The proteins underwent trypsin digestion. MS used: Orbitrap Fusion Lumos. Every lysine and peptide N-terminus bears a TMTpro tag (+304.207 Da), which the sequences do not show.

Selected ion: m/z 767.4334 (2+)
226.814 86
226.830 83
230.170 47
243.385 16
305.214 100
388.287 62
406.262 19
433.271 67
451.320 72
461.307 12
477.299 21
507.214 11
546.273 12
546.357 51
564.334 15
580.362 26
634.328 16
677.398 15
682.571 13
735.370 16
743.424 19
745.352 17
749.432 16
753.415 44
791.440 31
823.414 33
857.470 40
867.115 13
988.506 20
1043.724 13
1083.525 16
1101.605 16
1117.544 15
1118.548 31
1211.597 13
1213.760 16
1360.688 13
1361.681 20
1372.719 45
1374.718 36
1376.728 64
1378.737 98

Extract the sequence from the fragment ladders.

For the precursor at m/z 767.4334 in charge state 2+, the neutral mass is 1532.852 Da.

y ladder, starting at 19.018 for water plus a proton, read from the C-terminus:
y1 451.320: +432.302 = K(+304.21)
y2 580.362: +129.042 = E
y3 743.424: +163.062 = Y
y4 857.470: +114.046 = N
y5 988.506: +131.036 = M
Mass difference, last y ion to MH+: 545.35 = maybe L/I + Q, after taking off the terminal +304.21; order not shown

Here is the b series, read from the N-terminus and starting from a proton (1.007):
b1 433.271: +432.264 = Q with the terminal +304.21
b2 546.357: +113.086 = L/I
b3 677.398: +131.041 = M
b4 791.440: +114.042 = N
From the last b ion to the whole peptide (MH+ - H2O): 724.41 = an unassigned stretch

Peptide match QLMNYEK; calc. mass 1532.852 Da. Telling L from I takes more than these masses.

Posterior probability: 99%
Peak labels: 451.320 (y1) | 580.362 (y2) | 743.424 (y3) | 857.470 (y4) | 988.506 (y5) | 433.271 (b1) | 546.357 (b2) | 677.398 (b3) | 791.440 (b4) | 305.214 (cleaved tag)